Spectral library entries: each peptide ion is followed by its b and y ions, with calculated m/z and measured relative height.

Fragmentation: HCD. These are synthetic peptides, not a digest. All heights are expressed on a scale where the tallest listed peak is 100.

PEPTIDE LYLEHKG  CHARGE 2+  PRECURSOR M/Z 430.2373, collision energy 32
204.13 35 y2
277.15 33 b2
292.16 3 y5++
341.19 100 y3
373.70 13 y6++
470.24 32 y4
583.32 87 y5
746.38 63 y6

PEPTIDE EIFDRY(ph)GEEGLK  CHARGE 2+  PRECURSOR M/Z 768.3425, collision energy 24
147.11 90 y1
243.13 13 b2
260.20 12 y2
317.22 76 y3
446.26 58 y4
516.23 100 y8++
573.74 17 y9++
638.75 17 b10++
647.28 87 y10++
695.29 16 b11++
703.82 50 y11++
1090.42 47 b8
1219.47 65 b9
1276.49 22 b10
1293.55 16 y10
1389.57 72 b11

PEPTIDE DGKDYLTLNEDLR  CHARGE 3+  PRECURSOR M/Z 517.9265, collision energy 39
173.06 1 b2
175.12 23 y1
288.20 100 y2
301.15 7 b3
397.19 2 b7++
403.23 12 y3
416.18 15 b4
430.73 5 y7++
532.27 10 y4
579.24 15 b5
646.32 34 y5
692.33 7 b6
759.40 10 y6
793.37 4 b7
860.45 5 y7

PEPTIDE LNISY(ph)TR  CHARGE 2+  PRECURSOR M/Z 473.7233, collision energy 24
175.12 2 y1
228.13 78 b2
276.17 5 y2
303.62 1 y4++
341.22 7 b3
360.16 8 y5++
417.18 4 y6++
428.25 1 b4
519.20 31 y3
606.23 100 y4
719.31 91 y5
833.36 29 y6

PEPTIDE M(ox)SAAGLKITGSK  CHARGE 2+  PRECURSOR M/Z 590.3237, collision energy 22
147.11 25 y1
235.07 83 b2
291.17 25 y3
306.11 83 b3
377.15 50 b4
392.21 33 y4
473.29 42 y10++
505.30 25 y5
516.81 8 y11++
547.25 17 b6
633.39 42 y6
746.48 8 y7
788.43 25 b8
803.50 83 y8
874.54 100 y9
945.57 42 y10
1032.60 8 y11
1033.53 17 b11

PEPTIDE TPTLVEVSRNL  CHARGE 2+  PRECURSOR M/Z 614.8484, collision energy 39
132.10 2 y1
199.11 51 b2
246.14 4 y2
300.16 20 b3
402.25 5 y3
413.24 10 b4
489.28 18 y4
512.31 3 b5
564.32 1 y10++
588.35 37 y5
717.39 79 y6
816.46 100 y7
929.54 49 y8
1030.59 54 y9
1127.64 4 y10

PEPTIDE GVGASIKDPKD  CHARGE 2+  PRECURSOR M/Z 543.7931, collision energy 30
157.10 6 b2
214.12 10 b3
262.14 12 y2
285.16 6 b4
359.19 100 y3
465.75 8 y9++
515.28 6 y10++
602.31 4 y5
728.39 89 b8
802.43 9 y7
930.49 14 y9

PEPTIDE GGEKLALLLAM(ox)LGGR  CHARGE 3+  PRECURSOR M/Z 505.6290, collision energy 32
175.12 5 y1
232.14 4 y2
275.14 9 y5++
278.66 10 b6++
289.16 45 y3
310.66 11 y6++
335.20 4 b7++
367.20 7 y7++
372.19 4 b4
391.74 7 b8++
402.25 51 y4
448.28 9 b9++
483.80 5 b10++
485.27 36 b5
549.28 46 y5
556.31 71 b6
557.32 13 b11++
620.32 75 y6
669.39 100 b7
733.40 27 y7
782.48 100 b8
846.49 3 y8
895.56 18 b9
966.60 8 b10
1113.63 3 b11

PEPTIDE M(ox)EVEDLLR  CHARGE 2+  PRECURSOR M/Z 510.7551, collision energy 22
175.12 18 y1
277.09 72 b2
288.20 13 y2
372.72 5 y6++
376.15 66 b3
401.29 22 y3
505.20 11 b4
516.31 34 y4
620.22 7 b5
645.36 100 y5
733.31 3 b6
744.43 90 y6
846.39 3 b7
873.47 12 y7

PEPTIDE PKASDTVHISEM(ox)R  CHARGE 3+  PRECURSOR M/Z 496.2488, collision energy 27
175.12 3 y1
226.15 21 b2
297.19 5 b3
322.15 8 y2
394.69 23 y6++
418.72 26 b8++
444.22 3 y7++
475.26 38 b9++
494.75 10 y8++
499.25 5 b5
538.23 23 y4
552.26 3 y9++
583.30 5 b11++
595.78 13 y10++
600.30 5 b6
631.30 100 y11++
651.31 21 y5
695.34 33 y12++
699.37 13 b7
788.37 13 y6

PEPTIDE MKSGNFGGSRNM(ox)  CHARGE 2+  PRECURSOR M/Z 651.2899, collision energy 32
166.05 19 y1
260.14 32 b2
280.10 2 y2
347.17 12 b3
436.20 3 y3
518.24 6 b5
568.77 5 b11++
580.25 11 y5
585.77 46 y11++
637.27 49 y6
665.31 3 b6
784.34 28 y7
898.38 11 y8
955.41 30 y9
1042.44 100 y10
1170.53 5 y11

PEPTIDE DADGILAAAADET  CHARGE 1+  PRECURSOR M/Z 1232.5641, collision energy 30
187.07 21 b2
249.11 4 y2
302.10 13 b3
359.12 81 b4
364.14 6 y3
435.17 4 y4
472.20 100 b5
506.21 4 y5
577.25 7 y6
585.29 56 b6
648.28 7 y7
656.33 90 b7
727.36 70 b8
761.37 6 y8
798.40 37 b9
869.44 10 b10